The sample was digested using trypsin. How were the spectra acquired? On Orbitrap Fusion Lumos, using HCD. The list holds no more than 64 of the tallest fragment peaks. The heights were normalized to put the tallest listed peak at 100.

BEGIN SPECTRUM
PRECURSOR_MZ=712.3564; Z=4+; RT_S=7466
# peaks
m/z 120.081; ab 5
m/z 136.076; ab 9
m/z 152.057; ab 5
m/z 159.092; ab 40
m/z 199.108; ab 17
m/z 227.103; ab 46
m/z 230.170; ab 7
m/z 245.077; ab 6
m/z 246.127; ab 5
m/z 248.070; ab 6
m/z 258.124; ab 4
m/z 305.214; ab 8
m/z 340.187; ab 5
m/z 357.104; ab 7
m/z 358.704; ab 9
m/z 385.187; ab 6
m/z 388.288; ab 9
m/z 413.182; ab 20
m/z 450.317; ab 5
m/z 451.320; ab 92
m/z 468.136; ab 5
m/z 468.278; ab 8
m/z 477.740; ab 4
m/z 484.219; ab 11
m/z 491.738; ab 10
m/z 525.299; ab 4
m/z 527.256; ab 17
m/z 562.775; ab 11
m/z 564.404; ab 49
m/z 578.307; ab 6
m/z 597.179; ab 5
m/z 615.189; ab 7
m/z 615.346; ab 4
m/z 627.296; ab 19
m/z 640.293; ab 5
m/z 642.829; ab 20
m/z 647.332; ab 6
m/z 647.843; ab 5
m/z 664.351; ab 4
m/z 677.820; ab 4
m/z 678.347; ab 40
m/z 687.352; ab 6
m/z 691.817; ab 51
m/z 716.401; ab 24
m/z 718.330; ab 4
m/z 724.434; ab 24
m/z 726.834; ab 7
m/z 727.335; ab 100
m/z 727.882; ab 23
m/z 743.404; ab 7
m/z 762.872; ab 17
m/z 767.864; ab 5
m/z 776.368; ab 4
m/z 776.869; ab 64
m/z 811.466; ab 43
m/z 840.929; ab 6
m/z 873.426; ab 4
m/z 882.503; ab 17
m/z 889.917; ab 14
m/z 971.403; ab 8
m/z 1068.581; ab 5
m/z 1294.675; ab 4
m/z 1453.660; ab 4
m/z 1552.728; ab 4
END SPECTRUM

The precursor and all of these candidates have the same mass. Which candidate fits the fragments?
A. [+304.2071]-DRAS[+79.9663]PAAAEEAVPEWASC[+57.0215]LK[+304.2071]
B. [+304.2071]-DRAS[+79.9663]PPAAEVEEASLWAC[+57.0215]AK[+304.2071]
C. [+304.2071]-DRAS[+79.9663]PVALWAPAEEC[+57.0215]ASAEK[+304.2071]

A - [+304.2071]-DRAS[+79.9663]PAAAEEAVPEWASC[+57.0215]LK[+304.2071].

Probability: 99%
Fragment ions: 727.335 (b11^2) | 451.320 (y1) | 776.869 (b12^2) | 691.817 (b10^2) | 564.404 (y2) | 227.103 (PE internal) | 811.466 (y4) | 678.347 (b11-H3PO4^2) | 159.092 (immonium W) | 716.401 (b4-H3PO4) | 724.434 (y3) | 727.882 (b12-H3PO4^2) | 413.182 (PEW internal) | 642.829 (b10-H3PO4^2) | 627.296 (b9^2) | 527.256 (b7^2) | 882.503 (y5) | 199.108 (PE-CO internal) | 889.917 (b14^2) | 562.775 (b8^2) | 484.219 (PEWA internal) | 491.738 (b6^2) | 358.704 (b4-H3PO4^2) | 305.214 (intact tag) | 840.929 (b14-H3PO4^2) | 248.070 (SC[+57.0215] internal) | 578.307 (b9-H3PO4^2) | 1068.581 (y6) | 647.843 (y8^2) | 767.864 (b12-H2O^2) | 718.330 (b11-H2O^2) | 1552.728 (b12) | 258.124 (WA internal) | 1294.675 (y8) | 1453.660 (b11)